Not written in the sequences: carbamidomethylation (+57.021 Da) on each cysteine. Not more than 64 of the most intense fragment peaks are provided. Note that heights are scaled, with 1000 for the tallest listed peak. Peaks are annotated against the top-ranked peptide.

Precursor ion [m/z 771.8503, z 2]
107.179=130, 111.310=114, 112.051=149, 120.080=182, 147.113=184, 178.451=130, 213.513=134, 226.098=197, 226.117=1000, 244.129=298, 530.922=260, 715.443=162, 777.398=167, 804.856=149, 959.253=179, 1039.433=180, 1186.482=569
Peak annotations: 120.08 immonium F; 147.11 y1; 226.12 b3-H2O; 244.13 b3; 1039.43 y8; 1186.48 y9
First choice: GSVLFEECNCLSK - highly likely, 90%
Calculated monoisotopic mass: 1541.6854 Da | Explained intensity: 58% | Cleavages seen: 4 of 12 | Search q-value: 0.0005 | Precursor neutral mass: 1541.686 Da | Order taken from the database: G1-V3, E6-S12

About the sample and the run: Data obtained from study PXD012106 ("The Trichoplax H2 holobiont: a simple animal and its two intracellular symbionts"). Species sampled: Trichoplax sp. H2. The protease here was trypsin. Acquired on Q Exactive with HCD.